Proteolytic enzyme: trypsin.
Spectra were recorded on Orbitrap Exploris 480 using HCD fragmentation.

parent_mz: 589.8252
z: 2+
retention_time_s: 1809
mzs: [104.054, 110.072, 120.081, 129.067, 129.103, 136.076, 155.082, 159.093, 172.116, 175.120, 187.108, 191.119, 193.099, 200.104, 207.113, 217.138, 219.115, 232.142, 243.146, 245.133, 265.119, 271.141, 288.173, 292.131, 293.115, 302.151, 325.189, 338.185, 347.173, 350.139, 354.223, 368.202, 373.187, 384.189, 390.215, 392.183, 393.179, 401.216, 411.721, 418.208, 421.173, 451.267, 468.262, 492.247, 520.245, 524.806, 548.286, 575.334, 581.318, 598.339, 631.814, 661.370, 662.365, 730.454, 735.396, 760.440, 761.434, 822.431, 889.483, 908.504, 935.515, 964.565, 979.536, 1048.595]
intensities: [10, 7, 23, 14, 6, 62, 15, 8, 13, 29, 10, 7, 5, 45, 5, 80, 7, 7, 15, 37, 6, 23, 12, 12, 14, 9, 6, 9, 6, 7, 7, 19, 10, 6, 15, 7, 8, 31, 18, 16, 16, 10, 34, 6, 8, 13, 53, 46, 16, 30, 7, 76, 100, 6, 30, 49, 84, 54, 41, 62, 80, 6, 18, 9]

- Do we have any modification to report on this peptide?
  No.

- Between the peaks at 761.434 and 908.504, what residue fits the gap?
  The gap equals 147.070 and corresponds to phenylalanine (F), which has a residue mass of 147.068.

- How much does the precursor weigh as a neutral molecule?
  The value is 1177.636 Da, the product of (m/z − 1.00728) and 2.

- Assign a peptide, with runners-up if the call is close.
  AGAAFVSPFVGR
Chance of being right: 99%

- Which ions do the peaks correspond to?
  y1 at 175.12, y2 at 232.14, y5 at 575.33, y6 at 662.37, y7 at 761.43, y8 at 908.50, y9 at 979.54, b2 at 129.07, b3 at 200.10, b4 at 271.14, b5 at 418.21, a4 at 243.15, a5 at 390.22, internal GAAF at 347.17, imm F at 120.08
Probably mixed in: AGYEVLFPER (2+), giving b3 at 292.13, y3 at 401.22, b4 at 421.17, b5 at 520.25, y4 at 548.29, y5 at 661.37, y6 at 760.44, y7 at 889.48